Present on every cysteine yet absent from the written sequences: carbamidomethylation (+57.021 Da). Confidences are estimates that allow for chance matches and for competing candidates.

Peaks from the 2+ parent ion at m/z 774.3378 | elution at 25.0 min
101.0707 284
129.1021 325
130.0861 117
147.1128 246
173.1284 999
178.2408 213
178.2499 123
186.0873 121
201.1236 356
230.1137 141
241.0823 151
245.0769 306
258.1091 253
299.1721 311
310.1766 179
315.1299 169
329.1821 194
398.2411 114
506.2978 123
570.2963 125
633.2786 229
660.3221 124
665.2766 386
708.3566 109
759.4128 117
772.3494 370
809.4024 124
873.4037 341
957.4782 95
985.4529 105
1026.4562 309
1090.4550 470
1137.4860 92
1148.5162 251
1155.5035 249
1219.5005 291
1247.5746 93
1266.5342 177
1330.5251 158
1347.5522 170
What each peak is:
mz,ion
173.1284,a_2+
1090.4550,y_9+
665.2766,y_11-H2O++
772.3494,y_6+
201.1236,b_2+
873.4037,y_7+
129.1021,y_1-H2O+
1026.4562,y_9-CH4SO+
1219.5005,y_10+
101.0707,immonium Q
258.1091,internal QE
1155.5035,y_10-CH4SO+
147.1128,y_1+
329.1821,b_3+
310.1766,y_2+
1347.5522,y_11+
315.1299,internal QEG
1330.5251,y_11-NH3+
230.1137,internal QE-CO
570.2963,y_4+
809.4024,y_7-CH4SO+
506.2978,y_4-CH4SO+
130.0861,y_1-NH3+
708.3566,y_6-CH4SO+
Likeliest peptide: TVQEGCTSDM(ox)LYK, 0.99
PTMs: oxidation on M10
Apparently also in the isolation window: IGQVYNVGGHNEMK (2+, m/z 773.38): b_3+ 299.1721, b_4+ 398.2411, y_9+ 985.4529, y_10+ 1148.5162

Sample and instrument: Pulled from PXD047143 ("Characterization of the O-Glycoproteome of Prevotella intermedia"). The sample was sourced from Prevotella intermedia ATCC 25611 = DSM 20706. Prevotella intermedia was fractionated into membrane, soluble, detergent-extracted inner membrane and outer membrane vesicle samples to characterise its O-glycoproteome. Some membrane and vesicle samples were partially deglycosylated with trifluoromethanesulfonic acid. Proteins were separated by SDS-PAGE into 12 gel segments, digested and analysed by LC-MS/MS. Sample details: strain: ATCC 25611. Protease used: trypsin. Spectra were recorded on Orbitrap Fusion Lumos using HCD fragmentation.